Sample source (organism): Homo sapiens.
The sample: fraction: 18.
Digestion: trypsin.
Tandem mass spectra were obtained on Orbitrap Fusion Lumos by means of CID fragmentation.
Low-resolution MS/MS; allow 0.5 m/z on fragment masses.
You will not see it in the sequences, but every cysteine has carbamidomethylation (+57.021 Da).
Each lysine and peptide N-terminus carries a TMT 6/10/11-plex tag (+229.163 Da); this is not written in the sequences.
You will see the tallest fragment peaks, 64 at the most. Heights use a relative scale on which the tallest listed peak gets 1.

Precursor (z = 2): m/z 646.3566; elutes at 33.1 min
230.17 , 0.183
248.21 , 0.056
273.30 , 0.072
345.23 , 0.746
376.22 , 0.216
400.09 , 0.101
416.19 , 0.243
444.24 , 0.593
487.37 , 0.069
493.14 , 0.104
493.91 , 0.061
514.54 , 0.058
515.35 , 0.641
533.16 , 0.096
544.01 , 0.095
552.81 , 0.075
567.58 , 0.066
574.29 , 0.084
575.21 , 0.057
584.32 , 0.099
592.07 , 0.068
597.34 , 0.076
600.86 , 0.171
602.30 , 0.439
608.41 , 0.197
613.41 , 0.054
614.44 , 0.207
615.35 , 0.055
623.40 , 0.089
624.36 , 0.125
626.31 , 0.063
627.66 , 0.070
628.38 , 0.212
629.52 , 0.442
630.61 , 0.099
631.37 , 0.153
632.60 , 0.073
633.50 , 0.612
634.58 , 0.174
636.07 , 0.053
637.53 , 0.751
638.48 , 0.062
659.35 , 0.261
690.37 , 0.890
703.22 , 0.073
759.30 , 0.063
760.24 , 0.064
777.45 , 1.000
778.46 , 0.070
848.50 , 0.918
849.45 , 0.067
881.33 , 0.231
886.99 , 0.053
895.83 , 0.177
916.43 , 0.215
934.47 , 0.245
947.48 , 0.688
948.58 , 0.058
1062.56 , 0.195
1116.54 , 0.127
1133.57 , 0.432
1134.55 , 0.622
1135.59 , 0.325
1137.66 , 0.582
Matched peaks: 345.23: b1; 376.22: y1; 416.19: a2; 444.24: b2; 487.37: a3; 515.35: b3; 574.29: a4; 584.32: b4-H2O; 602.30: b4; 631.37: a5; 633.50: y3; 634.58: y3 13C; 637.53: parent-H2O^2+; 659.35: b5; 690.37: y4; 759.30: y5-H2O; 777.45: y5; 778.46: y5 13C; 848.50: y6; 849.45: y6 13C; 916.43: b7; 947.48: y7; 948.58: y7 13C
Top hit: DVASGPCK (99%)
Modifications: only the fixed ones
Formula: C49[13C]8H96N12[15N]2O17S
Monoisotopic mass: 1290.7008 Da
Share of listed intensity explained: 59%
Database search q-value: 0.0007
Source protein: Sex comb on midleg-like protein 2 (SCML2, Q9UQR0)
Order not fixed by the main ion series: P6-C7